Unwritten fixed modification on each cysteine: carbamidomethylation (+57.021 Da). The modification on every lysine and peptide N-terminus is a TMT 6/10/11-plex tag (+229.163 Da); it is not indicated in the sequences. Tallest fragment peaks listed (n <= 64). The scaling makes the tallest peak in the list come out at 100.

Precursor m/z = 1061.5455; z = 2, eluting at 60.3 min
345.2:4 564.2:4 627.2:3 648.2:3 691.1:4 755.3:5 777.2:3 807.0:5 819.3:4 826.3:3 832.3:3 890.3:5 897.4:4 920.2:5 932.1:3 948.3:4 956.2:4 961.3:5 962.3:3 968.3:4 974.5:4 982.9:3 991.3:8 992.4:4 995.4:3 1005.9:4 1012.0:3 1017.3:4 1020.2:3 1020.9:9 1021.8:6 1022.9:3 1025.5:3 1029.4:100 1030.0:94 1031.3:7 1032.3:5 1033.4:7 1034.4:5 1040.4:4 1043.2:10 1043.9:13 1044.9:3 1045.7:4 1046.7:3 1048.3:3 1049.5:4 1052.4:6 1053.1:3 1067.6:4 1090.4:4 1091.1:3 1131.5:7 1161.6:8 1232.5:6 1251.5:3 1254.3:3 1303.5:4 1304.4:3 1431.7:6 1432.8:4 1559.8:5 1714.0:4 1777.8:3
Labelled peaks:
y4 564.2
y7 920.2
y8 991.3
y9 1090.4
y10 1161.6
y11 1232.5
y12 1303.5
y13 1431.7
y15 1559.8
y17 1777.8
b1 345.2
b5 691.1
b6 819.3
b7 890.3
b8 961.3
b10 1131.5
prec-H2O^2 1052.4
b8 M+1 962.3
y8 M+1 992.4
y12 M+1 1304.4
y13 M+1 1432.8
Peptide: DM(+15.99)AGAQAAAVALNEEFLR
Probability correct: 0.99
Close rivals: none found
Modified residues: oxidation on M2; Elemental formula: C88[13C]4H149N24[15N]O30S; Theoretical neutral mass: 2121.0727 Da; Intensity explained: 22%; Bonds covered: 10 of 17; From protein: Desmoglein-2 (DSG2, Q14126); Species: Homo sapiens; Order not fixed by the main ion series: M2-A3, G4-A5, L12-E14, E15-R18

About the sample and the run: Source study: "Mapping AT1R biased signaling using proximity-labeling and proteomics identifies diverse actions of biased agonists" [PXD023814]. The sample was obtained from Homo sapiens. Sample conditions: material: cells (streptavidin-enriched proximity-labeled proteins); genotype: doxycycline-inducible AT1R-APEX overexpression; extract: biotin-streptavidin enrichment; method: TMT multiplexed labeling, Orbitrap. The sample was digested using trypsin. Ion dissociation was performed by CID. Fragment tolerance: 0.5 m/z.